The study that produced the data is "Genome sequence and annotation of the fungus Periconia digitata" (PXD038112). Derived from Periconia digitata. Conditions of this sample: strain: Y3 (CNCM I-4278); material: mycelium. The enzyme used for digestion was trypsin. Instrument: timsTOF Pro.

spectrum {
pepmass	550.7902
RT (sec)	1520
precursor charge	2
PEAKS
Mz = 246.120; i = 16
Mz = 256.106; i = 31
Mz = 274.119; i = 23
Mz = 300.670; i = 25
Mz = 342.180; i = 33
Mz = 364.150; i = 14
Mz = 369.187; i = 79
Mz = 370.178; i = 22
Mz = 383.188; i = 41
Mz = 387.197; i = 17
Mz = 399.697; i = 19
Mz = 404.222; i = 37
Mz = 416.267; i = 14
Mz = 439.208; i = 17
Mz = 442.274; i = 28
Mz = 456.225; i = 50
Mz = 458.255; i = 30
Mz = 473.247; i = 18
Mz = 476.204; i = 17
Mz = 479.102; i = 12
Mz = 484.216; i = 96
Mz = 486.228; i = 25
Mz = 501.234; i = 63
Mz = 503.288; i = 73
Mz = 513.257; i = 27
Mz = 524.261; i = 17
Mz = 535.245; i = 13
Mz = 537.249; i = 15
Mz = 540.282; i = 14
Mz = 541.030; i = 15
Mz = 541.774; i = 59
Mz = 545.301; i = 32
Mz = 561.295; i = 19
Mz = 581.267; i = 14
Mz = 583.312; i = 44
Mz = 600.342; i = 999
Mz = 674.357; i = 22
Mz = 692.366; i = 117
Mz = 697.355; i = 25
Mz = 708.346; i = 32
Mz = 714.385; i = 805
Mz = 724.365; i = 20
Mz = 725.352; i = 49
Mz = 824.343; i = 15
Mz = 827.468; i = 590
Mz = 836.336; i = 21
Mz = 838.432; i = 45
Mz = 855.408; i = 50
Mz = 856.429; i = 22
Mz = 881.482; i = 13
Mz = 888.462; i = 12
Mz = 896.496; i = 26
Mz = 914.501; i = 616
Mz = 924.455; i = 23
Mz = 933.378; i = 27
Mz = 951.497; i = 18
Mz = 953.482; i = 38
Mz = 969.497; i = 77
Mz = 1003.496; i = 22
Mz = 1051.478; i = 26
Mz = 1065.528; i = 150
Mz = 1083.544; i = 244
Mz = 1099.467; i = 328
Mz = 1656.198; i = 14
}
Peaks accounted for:
404.222: y3
503.288: y4
600.342: y5
300.670: y5++
714.385: y6
827.468: y7
914.501: y8
274.119: b2
387.197: b3
501.234: b4
697.355: b6
583.312: y5-NH3
896.496: y8-H2O
256.106: b2-H2O
369.187: b3-H2O
484.216: b4-NH3
581.267: b5-NH3
246.120: a2
473.247: a4
Assignment: WSLNPVQTR, probability 99%
Modifications: none
Precursor mass error: -10.5 ppm
Source protein: Uncharacterized protein (PDIGIT_LOCUS1838, A0A9W4U3Y3)
Taxon: Periconia digitata